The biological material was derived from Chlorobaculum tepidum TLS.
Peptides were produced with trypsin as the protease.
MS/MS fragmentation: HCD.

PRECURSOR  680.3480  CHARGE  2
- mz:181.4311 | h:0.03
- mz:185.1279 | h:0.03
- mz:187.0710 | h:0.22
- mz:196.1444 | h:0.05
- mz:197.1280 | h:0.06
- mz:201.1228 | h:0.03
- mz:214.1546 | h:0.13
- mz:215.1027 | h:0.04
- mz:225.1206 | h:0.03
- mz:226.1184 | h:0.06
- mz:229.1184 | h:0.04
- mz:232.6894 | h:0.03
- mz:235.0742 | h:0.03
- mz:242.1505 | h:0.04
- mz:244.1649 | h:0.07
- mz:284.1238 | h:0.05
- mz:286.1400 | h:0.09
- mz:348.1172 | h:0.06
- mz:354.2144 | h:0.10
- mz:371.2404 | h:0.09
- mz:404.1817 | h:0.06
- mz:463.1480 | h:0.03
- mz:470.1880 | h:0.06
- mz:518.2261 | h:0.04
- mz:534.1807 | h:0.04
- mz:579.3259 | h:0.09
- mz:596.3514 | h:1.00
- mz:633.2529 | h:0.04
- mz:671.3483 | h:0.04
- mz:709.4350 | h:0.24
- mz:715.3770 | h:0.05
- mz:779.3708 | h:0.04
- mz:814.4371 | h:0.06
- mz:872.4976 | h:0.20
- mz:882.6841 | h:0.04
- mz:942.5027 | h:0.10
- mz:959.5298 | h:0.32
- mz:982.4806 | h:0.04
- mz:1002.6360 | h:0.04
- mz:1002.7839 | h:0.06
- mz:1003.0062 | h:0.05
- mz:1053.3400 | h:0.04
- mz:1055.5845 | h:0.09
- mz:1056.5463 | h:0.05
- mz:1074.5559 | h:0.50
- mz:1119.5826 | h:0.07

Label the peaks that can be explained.
596.35 (y5) | 1074.56 (y9) | 959.53 (y8) | 709.44 (y6) | 187.07 (b2) | 872.50 (y7) | 942.50 (y8-NH3) | 354.21 (y3-NH3) | 579.33 (y5-NH3) | 371.24 (y3) | 286.14 (b3) | 226.12 (internal PQ) | 470.19 (b5-H2O) | 197.13 (internal PV) | 1056.55 (y9-H2O) | 671.35 (parent-H2O^2) | 633.25 (b6-H2O) | 215.10 (internal VD)

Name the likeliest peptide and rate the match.
  DAVDSYIPQPVR	secure, 99%

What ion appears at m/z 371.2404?
The identity of the m/z 371.2404 peak is y3: the last 3 residues (PVR), charge 1+.